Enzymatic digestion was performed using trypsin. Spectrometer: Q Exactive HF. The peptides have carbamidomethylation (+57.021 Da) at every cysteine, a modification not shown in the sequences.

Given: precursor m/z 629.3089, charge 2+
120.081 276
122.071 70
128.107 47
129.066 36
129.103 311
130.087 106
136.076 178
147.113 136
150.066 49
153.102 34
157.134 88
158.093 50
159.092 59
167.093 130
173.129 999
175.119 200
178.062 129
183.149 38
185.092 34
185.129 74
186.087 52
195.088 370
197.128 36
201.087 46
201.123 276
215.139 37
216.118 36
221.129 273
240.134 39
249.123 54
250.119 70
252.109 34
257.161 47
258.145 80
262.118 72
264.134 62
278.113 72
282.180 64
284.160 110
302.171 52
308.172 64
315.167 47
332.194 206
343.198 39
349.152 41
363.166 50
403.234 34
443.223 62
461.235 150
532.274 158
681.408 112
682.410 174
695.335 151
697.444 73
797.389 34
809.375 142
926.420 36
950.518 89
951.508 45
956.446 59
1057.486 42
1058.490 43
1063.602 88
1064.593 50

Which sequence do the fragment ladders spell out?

Neutral mass 1256.603 Da (precursor m/z 629.3089, 2+).

Reading from the C-terminal end, the y series starts at water plus a proton (19.018):
y1 147.113: +128.095 = K
y3 332.194: +185.081 = a gap that could be A + N, or G + Q
y4 461.235: +129.041 = E
y5 532.274: +71.039 = A
y6 695.335: +163.061 = Y
y7 809.375: +114.040 = N
y8 956.446: +147.071 = F
y9 1057.486: +101.040 = T
From the final y ion to the full peptide (MH+): 200.12 = a gap that could be L/I + S, or T + V

Stepping through the b ions from the N-terminus, beginning from a proton (1.007):
b2 201.123: +200.116 = a gap that could be L/I + S, or T + V
b3 302.171: +101.048 = T
b 797.389: +495.218 = a gap that this step does not resolve
b 926.420: +129.031 = E
Difference between MH+ less water and the last b ion: 313.18 = a gap that this step does not resolve

What the steps support is (200.116 Da)TFNYAE(185.081 Da)K; they leave the rest open.

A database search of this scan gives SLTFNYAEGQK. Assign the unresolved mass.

SL weighs 200.116, for the gap of 200.116.
GQ weighs 185.080, for the gap of 185.081.
The peptide's calculated mass is 1256.604 Da.

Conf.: very strong, 99%
Matched peaks:
  120.081 immonium F
  129.103 y1-H2O
  130.087 y1-NH3
  136.076 immonium Y
  147.113 y1
  158.093 internal GQ-CO
  173.129 a2
  186.087 internal GQ
  197.128 internal LT-H2O
  201.087 internal AE
  201.123 b2
  215.139 internal LT
  221.129 internal TF-CO
  249.123 internal TF
  250.119 internal NY-CO
  257.161 y2-H2O
  258.145 y2-NH3
  262.118 internal FN
  278.113 internal NY
  284.160 b3-H2O
  302.171 b3
  315.167 y3-NH3
  332.194 y3
  349.152 internal NYA
  363.166 internal TFN
  443.223 y4-H2O
  461.235 y4
  532.274 y5
  695.335 y6
  797.389 b7
  809.375 y7
  926.420 b8
  956.446 y8
  1057.486 y9
  1058.490 y9 M+1